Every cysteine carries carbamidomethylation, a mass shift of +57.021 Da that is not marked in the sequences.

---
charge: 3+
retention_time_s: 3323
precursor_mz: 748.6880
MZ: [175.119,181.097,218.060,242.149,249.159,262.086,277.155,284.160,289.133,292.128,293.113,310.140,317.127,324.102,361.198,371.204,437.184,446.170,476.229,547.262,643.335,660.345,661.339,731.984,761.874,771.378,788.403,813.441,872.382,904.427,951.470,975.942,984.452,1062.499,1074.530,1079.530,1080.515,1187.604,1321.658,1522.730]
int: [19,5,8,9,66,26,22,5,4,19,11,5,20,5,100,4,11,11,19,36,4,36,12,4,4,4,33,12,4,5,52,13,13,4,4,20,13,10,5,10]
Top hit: LYCGVESNK[GG]QYQLADWR
Probability: 0.99
PTMs: a diglycine remnant of ubiquitin on K9
Calculated mass: 2243.0430 Da
Protein: Exosome complex component 10 (Exosc10, P56960)
Taxon: Mus musculus
Measured neutral mass: 2243.042 Da
Residues the ladder does not order: L1-Y2, G4-E6, S7-N8
Marked peaks:
m/z 175.119: y1+
m/z 218.060: internal-CG
m/z 242.149: internal-QL
m/z 249.159: a2+
m/z 277.155: b2+
m/z 292.128: internal-QY
m/z 317.127: internal-CGV
m/z 324.102: internal-YC
m/z 361.198: y2+
m/z 371.204: internal-K[GG]Q
m/z 437.184: b3+
m/z 446.170: internal-CGVE
m/z 476.229: y3+
m/z 547.262: y4+
m/z 660.345: y5+
m/z 661.339: y9++
m/z 761.874: y11++
m/z 771.378: y6-NH3+
m/z 788.403: y6+
m/z 904.427: y14++
m/z 951.470: y7+
m/z 975.942: y15-NH3++
m/z 984.452: y15++
m/z 1062.499: y8-NH3+
m/z 1079.530: y8+
m/z 1321.658: y9+
m/z 1522.730: y11+

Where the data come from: Sample from Mus musculus. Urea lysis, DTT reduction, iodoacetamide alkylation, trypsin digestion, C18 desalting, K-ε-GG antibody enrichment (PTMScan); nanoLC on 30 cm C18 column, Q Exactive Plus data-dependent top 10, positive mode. The sample: material: macrophages; treatment: vehicle (PBS); extract: K-ε-GG ubiquitin remnant peptide enrichment. Digestion protease: trypsin. The method of fragmentation was HCD.